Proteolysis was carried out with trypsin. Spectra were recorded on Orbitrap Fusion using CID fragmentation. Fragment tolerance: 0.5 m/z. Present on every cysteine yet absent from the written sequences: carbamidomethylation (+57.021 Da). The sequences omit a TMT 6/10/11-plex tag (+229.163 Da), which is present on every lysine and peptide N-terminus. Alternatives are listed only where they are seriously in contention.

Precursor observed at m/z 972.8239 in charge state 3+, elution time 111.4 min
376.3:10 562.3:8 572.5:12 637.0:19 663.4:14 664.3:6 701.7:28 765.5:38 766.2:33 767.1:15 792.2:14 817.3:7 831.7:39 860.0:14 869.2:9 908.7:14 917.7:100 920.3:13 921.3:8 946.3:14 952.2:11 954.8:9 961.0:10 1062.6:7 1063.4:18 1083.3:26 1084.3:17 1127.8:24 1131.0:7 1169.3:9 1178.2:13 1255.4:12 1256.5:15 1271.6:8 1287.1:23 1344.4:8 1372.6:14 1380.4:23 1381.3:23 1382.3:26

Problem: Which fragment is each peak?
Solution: y1 376.3; y2 562.3; y3 663.4; y4 792.2; y5 920.3; y6 1083.3; y8 1255.4; y13(2+) 952.2; y14(2+) 1131.0; y17(2+) 1287.1; b6(2+) 572.5; b7(2+) 637.0; b8(2+) 701.7; b10(2+) 831.7; b11(2+) 860.0; b12(2+) 917.7; b14(2+) 1063.4; b15(2+) 1127.8; b16(2+) 1178.2; b17(2+) 1271.6; y3 isotope 664.3; y5 isotope 921.3; y6 isotope 1084.3

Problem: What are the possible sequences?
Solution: DALQKEEEMEGDYQETWK
Reliability: almost certain

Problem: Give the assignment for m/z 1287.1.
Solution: m/z 1287.1 = y17(2+); the last 17 residues (ALQKEEEMEGDYQETWK), charge 2+.

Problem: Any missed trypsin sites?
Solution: Cleavage did not occur after K5; the total is 1.